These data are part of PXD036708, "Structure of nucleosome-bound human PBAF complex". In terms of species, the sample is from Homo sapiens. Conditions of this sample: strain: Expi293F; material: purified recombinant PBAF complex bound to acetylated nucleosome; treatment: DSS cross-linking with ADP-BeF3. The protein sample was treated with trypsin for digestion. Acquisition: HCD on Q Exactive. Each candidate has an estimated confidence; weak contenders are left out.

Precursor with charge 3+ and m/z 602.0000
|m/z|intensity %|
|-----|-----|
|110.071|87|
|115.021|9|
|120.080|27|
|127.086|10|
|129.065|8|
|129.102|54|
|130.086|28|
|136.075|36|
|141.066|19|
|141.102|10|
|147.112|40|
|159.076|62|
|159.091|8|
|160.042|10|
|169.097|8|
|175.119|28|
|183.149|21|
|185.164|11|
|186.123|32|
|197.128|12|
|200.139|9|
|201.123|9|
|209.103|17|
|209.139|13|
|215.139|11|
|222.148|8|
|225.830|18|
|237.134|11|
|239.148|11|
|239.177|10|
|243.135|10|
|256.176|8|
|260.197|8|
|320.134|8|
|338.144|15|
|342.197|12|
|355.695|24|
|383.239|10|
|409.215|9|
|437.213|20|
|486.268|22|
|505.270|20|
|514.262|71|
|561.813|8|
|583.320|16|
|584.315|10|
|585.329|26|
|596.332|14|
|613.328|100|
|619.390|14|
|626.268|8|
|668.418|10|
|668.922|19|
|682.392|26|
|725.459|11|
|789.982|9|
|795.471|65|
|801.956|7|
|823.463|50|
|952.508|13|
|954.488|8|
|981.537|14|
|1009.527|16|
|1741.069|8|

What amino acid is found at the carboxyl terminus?
Lysine [K].

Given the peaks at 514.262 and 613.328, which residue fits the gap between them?
Difference 99.066, in line with valine (V) (residue mass 99.068).

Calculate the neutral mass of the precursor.
It is 1802.978 Da, since (m/z − 1.00728) × 3 gives that value.

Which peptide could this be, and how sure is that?
VREEVPLE(cam)LVEAHVK [0.90]

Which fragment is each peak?
147.112 y1+; 383.239 y3+; 583.320 y5+; 682.392 y6+; 795.471 y7+; 981.537 y8+; 596.332 y10++; 256.176 b2+; 514.262 b4+; 613.328 b5+; 355.695 b6++; 823.463 b7+; 1009.527 b8+; 505.270 b8++; 561.813 b9++; 129.102 y1-H2O+; 130.086 y1-NH3+; 239.148 b2-NH3+; 120.080 b2-NH3++; 486.268 a4+; 197.128 internal VP; 209.103 internal AH; 209.139 internal HV-CO; 237.134 internal HV; 320.134 internal EAH-H2O; 338.144 internal EAH; 437.213 internal VEAH; 110.071 imm H

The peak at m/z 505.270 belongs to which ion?
Assignment for m/z 505.270: b8++, i.e. the first 8 residues (VREEVPLE), charge 2+.

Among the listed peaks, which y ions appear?
y1, y3, y5, y6, y7, y8 and y10.

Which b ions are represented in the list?
b2, b4, b5, b6, b7, b8 and b9.